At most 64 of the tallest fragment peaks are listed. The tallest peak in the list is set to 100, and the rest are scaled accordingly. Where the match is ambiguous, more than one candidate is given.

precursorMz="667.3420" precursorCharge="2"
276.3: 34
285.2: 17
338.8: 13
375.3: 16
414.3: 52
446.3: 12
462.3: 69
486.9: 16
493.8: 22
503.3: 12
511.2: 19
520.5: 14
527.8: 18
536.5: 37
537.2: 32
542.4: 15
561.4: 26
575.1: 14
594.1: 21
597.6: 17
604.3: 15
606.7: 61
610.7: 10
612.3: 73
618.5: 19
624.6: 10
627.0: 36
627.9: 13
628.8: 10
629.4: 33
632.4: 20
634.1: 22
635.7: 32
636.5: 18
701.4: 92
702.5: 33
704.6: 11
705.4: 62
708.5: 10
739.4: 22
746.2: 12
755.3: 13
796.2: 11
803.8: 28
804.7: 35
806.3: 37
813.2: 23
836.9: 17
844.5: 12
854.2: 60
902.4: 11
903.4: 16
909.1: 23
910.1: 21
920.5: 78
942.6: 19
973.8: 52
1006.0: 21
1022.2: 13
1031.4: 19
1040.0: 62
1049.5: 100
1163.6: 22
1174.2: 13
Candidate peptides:
1. (+57.02)-INENTGSVSVTR	0.65
2. none of these	0.35
Neutral mass: 1332.669 Da
Labelled peaks: 276.3 (y2), 285.2 (b2), 375.3 (y3), 414.3 (b3), 462.3 (y4), 511.2 (b4-17), 561.4 (y5), 612.3 (b5-17), 629.4 (b5), 705.4 (y7), 755.3 (b7-18), 806.3 (y8), 844.5 (a8), 920.5 (y9), 1049.5 (y10), 1163.6 (y11)

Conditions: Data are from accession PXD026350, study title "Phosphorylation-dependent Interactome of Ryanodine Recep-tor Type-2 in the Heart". Sample source (organism): Mus musculus. Experimental condition: material: heart ventricle lysate. Enzymatic digestion was performed using trypsin. The measurements used LTQ Orbitrap Discovery as the mass spectrometer and CID for fragmentation. Fragment masses are of low resolution, good to about 0.5 m/z.